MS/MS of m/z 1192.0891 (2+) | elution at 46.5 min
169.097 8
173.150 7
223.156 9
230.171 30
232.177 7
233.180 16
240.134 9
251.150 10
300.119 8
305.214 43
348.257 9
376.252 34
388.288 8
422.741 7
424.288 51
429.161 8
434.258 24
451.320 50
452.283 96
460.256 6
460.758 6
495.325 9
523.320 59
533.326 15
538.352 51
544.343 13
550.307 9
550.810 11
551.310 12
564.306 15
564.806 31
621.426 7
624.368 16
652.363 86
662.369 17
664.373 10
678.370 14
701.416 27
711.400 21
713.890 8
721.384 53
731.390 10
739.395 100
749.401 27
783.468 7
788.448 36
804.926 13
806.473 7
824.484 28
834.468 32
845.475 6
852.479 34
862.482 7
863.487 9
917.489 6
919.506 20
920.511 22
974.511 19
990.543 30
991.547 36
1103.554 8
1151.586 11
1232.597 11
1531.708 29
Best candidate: (tmtpro)-FAESLPSDEEGESYSK(tmtpro) (99%)
PTMs: a TMTpro tag on the N-terminus and a TMTpro tag on K16 | Elemental formula: C92[13C]14H161N19[15N]4O38 | Precursor mass error: -3.7 ppm | Explained intensity: 62% | Residues whose order the peaks leave open: P6-D8
Fragment assignments:
169.097 8 ?
173.150 7 ?
223.156 9 ?
230.171 30 ?
232.177 7 ?
233.180 16 ?
240.134 9 ?
251.150 10 ?
300.119 8 internal-PSD
305.214 43 whole tag
348.257 9 ?
376.252 34 ?
388.288 8 ?
422.741 7 ?
424.288 51 a1
429.161 8 internal-PSDE
434.258 24 ?
451.320 50 y1
452.283 96 b1
460.256 6 ?
460.758 6 ?
495.325 9 a2
523.320 59 b2
533.326 15 ?
538.352 51 y2
544.343 13 ?
550.307 9 ?
550.810 11 ?
551.310 12 ?
564.306 15 ?
564.806 31 ?
621.426 7 ?
624.368 16 a3
652.363 86 b3
662.369 17 ?
664.373 10 ?
678.370 14 ?
701.416 27 y3
711.400 21 a4
713.890 8 ?
721.384 53 b4-H2O
731.390 10 ?
739.395 100 b4
749.401 27 ?
783.468 7 ?
788.448 36 y4
804.926 13 ?
806.473 7 ?
824.484 28 a5
834.468 32 b5-H2O
845.475 6 ?
852.479 34 b5
862.482 7 ?
863.487 9 ?
917.489 6 y5
919.506 20 ?
920.511 22 ?
974.511 19 y6
990.543 30 ?
991.547 36 ?
1103.554 8 y7
1151.586 11 b8
1232.597 11 y8
1531.708 29 y11

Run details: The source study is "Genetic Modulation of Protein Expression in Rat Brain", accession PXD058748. Biological source: Rattus norvegicus. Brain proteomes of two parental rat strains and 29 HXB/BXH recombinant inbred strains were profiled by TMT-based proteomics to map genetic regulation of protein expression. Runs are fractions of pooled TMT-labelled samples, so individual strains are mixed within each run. Sample conditions: material: whole brain. The proteins were cleaved with trypsin. Instrument: Orbitrap Fusion (fragmentation by HCD).